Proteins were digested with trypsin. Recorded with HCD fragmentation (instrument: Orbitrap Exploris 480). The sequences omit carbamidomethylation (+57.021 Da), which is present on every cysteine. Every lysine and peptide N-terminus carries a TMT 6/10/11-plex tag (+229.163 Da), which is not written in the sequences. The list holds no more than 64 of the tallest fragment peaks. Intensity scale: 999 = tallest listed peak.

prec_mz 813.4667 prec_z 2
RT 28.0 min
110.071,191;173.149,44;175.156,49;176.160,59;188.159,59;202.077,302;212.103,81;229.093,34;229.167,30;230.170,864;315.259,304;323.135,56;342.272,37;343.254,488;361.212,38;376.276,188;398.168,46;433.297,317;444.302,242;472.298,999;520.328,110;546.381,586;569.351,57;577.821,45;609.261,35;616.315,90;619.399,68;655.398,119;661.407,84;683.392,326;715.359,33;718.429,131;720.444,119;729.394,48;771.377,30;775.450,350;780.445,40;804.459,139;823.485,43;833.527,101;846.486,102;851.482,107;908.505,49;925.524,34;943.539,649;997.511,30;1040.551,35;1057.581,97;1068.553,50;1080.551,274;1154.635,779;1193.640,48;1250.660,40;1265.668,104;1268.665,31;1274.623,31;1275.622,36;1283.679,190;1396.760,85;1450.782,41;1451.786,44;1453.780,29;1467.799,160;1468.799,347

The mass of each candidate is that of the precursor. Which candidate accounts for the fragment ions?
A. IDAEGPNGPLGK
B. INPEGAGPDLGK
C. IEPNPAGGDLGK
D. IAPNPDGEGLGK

C
Per candidate, the matched b and y ions number 8 for A, 11 for B, 22 for C and 8 for D.

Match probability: 99%
Ions assigned:
| m/z | ion |
|---|---|
| 472.298 | b2 |
| 230.170 | intact tag |
| 1154.635 | y10 |
| 943.539 | y8 |
| 546.381 | y3 |
| 343.254 | b1 |
| 775.450 | y6 |
| 683.392 | b4 |
| 433.297 | y2 |
| 315.259 | a1 |
| 1080.551 | b9 |
| 444.302 | a2 |
| 1283.679 | y11 |
| 376.276 | y1 |
| 804.459 | precursor-H2O(2+) |
| 718.429 | y5 |
| 655.398 | a4 |
| 851.482 | b6 |
| 1265.668 | y11-H2O |
| 846.486 | y7 |
| 1057.581 | y9 |
| 661.407 | y4 |
| 212.103 | internal PN |
| 569.351 | b3 |
| 908.505 | b7 |
| 1193.640 | b10 |
| 398.168 | internal PAGGD |
| 577.821 | y10(2+) |
| 823.485 | a6 |
| 1250.660 | b11 |
| 780.445 | b5 |
| 1040.551 | y9-NH3 |
| 925.524 | y8-H2O |